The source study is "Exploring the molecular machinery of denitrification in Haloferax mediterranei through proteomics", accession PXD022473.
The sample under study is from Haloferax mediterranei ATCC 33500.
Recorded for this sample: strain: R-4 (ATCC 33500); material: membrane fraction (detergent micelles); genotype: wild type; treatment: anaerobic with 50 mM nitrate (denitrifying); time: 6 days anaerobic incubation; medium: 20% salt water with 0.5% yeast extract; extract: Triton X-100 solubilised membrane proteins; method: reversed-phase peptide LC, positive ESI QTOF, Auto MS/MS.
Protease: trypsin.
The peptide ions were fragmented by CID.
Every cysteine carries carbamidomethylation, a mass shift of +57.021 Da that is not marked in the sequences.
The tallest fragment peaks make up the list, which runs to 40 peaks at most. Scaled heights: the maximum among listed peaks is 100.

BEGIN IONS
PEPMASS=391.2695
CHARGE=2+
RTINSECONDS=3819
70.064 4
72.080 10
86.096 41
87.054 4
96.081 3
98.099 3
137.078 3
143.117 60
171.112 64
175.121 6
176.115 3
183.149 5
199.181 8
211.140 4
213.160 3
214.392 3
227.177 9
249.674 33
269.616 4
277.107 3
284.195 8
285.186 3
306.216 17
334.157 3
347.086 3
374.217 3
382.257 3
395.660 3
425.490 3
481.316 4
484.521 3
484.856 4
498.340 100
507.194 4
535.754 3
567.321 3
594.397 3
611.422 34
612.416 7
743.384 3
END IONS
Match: AVLPLIR (confidence 0.80)
Precursor neutral mass: 780.524 Da
Annotated peaks: 175.121 y1 | 498.340 y4 | 249.674 y4++ | 611.422 y5 | 306.216 y5++ | 171.112 b2 | 284.195 b3 | 481.316 y4-NH3 | 594.397 y5-NH3 | 143.117 a2 | 382.257 p-H2O++ | 199.181 internal LI-CO | 213.160 internal VL | 227.177 internal LI | 70.064 imm(P) | 72.080 imm(V) | 86.096 imm(L/I)